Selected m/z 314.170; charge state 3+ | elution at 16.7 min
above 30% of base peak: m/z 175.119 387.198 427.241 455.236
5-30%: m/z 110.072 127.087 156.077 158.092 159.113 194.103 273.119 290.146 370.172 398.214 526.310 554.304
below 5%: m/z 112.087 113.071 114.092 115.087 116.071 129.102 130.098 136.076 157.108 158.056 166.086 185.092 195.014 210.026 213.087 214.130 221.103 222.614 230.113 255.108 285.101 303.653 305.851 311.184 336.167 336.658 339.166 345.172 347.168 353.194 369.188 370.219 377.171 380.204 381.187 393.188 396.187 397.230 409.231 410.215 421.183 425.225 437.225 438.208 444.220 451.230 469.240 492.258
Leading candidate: [+57.0215]-RPSGVPDR
Est. probability: 90%
Calculated mass: 939.4886 Da
Bond coverage: 7 of 7
Neutral mass: 939.488 Da
Order not shown by the fragments: none
Fragment annotation: y1 at 175.119, y2 at 290.146, y3 at 387.198, y3 2+ at 194.103, b1 at 214.130, b2 at 311.184, b3 at 398.214, b4 at 455.236, b5 at 554.304, y1-H2O at 157.108, y1-NH3 at 158.092, y2-NH3 at 273.119, y3-H2O at 369.188, y3-NH3 at 370.172, y4-NH3 at 469.240, b3-H2O at 380.204, b3-NH3 at 381.187, b4-H2O at 437.225, b4-NH3 at 438.208, a3 at 370.219, a4 at 427.241, a5 at 526.310, int(PS) at 185.092, int(PD) at 213.087, immonium R-NH3 at 112.087

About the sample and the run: The specimen is from Homo sapiens. Protease for the digest: trypsin. Instrument: Orbitrap Eclipse; fragmentation: HCD.